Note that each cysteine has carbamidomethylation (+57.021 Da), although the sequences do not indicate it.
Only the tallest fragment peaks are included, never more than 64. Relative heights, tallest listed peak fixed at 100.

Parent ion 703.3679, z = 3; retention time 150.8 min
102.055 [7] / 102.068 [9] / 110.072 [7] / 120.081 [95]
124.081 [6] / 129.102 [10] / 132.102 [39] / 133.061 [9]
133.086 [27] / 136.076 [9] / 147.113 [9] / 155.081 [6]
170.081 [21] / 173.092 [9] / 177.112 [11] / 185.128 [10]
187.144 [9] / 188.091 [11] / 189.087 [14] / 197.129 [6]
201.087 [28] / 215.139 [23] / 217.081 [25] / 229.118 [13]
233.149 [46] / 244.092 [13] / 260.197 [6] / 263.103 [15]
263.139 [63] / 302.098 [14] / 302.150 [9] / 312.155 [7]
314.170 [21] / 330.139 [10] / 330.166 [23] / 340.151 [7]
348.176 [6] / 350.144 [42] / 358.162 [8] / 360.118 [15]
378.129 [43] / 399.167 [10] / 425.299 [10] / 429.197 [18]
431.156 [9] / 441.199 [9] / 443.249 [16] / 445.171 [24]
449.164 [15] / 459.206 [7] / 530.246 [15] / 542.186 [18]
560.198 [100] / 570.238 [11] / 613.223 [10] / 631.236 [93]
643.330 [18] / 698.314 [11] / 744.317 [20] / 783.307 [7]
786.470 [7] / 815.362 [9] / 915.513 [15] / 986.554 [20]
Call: DQFEFALTAVAEEVNAILK [highly likely, 90%]
Molecular formula: C96H150N22O31; Monoisotopic mass: 2107.0837 Da; Backbone bonds with an ion: 7 of 18; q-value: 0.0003; Organism: Homo sapiens; Stretches of unproven order: D1-Q2, F3-V10, E13-A16
Assigned peaks:
ion	m/z
y1	147.113
y2	260.197
y3++	187.144
y7	786.470
y8	915.513
y9	986.554
b2	244.092
y1-H2O	129.102
imm. E	102.055
imm. F	120.081

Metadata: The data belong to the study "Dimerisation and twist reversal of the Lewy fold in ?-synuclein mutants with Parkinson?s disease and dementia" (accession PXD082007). The sample was sourced from Homo sapiens. Sample details: material: brain; extract: sarkosyl-insoluble fraction; method: label-free LC-MS/MS, Q Exactive Plus. Proteolytic enzyme: trypsin. How were the ions fragmented? By HCD.